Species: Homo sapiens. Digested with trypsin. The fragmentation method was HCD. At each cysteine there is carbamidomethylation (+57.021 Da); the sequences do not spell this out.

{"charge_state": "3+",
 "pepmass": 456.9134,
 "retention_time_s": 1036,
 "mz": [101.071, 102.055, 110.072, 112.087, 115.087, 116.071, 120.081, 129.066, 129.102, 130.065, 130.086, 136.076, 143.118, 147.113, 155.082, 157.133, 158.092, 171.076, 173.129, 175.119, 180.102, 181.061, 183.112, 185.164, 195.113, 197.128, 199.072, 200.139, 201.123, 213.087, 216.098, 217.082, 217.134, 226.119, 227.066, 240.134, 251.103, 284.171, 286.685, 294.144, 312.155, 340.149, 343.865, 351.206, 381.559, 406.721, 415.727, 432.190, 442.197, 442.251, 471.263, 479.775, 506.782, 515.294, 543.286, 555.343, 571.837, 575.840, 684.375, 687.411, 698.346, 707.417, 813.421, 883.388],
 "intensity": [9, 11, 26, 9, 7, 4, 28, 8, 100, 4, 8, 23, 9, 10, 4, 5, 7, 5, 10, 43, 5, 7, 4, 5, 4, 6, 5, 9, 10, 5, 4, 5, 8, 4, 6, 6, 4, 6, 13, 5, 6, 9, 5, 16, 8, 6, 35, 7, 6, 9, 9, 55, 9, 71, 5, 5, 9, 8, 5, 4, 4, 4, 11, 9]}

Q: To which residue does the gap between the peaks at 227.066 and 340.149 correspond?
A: The observed gap, 113.083, agrees with the residue mass of leucine or isoleucine (L/I), 113.084.

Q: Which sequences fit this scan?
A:
1. [Gln->pyro-Glu]-QDLAKEEIQRR - 99%

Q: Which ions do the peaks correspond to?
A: 101.071 -> immonium Q; 102.055 -> immonium E; 112.087 -> immonium R-NH3; 158.092 -> y1-NH3; 175.119 -> y1; 199.072 -> a2; 200.139 -> int(AK); 227.066 -> b2; 286.685 -> y4^2; 312.155 -> a3; 340.149 -> b3; 343.865 -> y8^3; 351.206 -> y5^2; 381.559 -> y9^3; 406.721 -> y6-H2O^2; 415.727 -> y6^2; 442.251 -> y3-NH3; 471.263 -> y7-NH3^2; 479.775 -> y7^2; 506.782 -> y8-NH3^2; 515.294 -> y8^2; 571.837 -> y9^2; 684.375 -> y5-NH3; 813.421 -> y6-NH3